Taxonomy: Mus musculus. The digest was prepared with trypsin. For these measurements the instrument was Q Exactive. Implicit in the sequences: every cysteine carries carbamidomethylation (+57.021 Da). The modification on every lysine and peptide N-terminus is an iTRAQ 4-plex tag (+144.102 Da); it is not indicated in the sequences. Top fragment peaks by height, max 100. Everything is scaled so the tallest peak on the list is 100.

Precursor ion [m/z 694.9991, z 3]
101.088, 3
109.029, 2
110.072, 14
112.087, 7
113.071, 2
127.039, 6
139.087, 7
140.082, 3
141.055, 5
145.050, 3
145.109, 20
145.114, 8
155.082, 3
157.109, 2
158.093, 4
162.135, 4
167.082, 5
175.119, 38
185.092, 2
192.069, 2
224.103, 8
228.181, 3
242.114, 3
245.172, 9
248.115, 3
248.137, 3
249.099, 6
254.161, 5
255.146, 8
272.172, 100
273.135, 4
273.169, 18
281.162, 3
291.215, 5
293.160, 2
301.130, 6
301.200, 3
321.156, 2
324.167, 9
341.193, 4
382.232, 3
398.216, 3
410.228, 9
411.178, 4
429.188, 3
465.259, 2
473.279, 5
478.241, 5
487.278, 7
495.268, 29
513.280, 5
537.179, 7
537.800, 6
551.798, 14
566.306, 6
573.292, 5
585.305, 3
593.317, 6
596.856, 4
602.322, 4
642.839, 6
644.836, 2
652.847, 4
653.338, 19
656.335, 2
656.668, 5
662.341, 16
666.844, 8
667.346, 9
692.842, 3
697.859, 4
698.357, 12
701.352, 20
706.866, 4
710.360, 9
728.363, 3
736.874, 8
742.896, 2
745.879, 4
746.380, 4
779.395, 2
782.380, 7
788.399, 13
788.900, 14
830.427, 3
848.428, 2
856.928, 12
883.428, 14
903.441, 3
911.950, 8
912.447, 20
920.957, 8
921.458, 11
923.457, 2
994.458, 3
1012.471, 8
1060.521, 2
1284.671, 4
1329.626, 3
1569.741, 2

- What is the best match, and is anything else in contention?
  QHYQKETESAPGS[+79.9663]PR 99%

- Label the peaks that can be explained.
  110.072 Imm-H | 112.087 Imm-R-NH3 | 145.109 cleaved tag | 155.082 internal-PG | 157.109 y1-H2O | 158.093 y1-NH3 | 175.119 y1 | 245.172 a1 | 248.137 y5-H3PO4++ | 254.161 y2-H2O | 255.146 y2-NH3 | 272.172 y2 | 273.135 internal-HY-CO | 273.169 b1 | 301.130 internal-HY | 341.193 y3-H3PO4 | 382.232 a2 | 398.216 y4-H3PO4 | 410.228 b2 | 429.188 internal-HYQ | 487.278 b5++ | 495.268 y5-H3PO4 | 551.798 b6++ | 566.306 y6-H3PO4 | 573.292 b3 | 593.317 b7-H2O++ | 602.322 b7++ | 642.839 y11-H3PO4++ | 653.338 y7-H3PO4 | 662.341 prec-H3PO4+++ | 666.844 b8++ | 667.346 b8++ isotope | 701.352 b4 | 706.866 y12-H3PO4++ | 710.360 b9++ | 736.874 b10-H2O++ | 745.879 b10++ | 746.380 b10++ isotope | 782.380 y8-H3PO4 | 788.399 y13-H3PO4++ | 788.900 y13-H3PO4++ isotope | 856.928 y14-H3PO4++ | 883.428 y9-H3PO4 | 1012.471 y10-H3PO4 | 1284.671 y11-H3PO4

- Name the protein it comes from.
  La-related protein 1 (Larp1, Q6ZQ58), residues 486 to 500.

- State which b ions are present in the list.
  b1, b2, b3, b4, b5, b6, b7, b8, b9 and b10.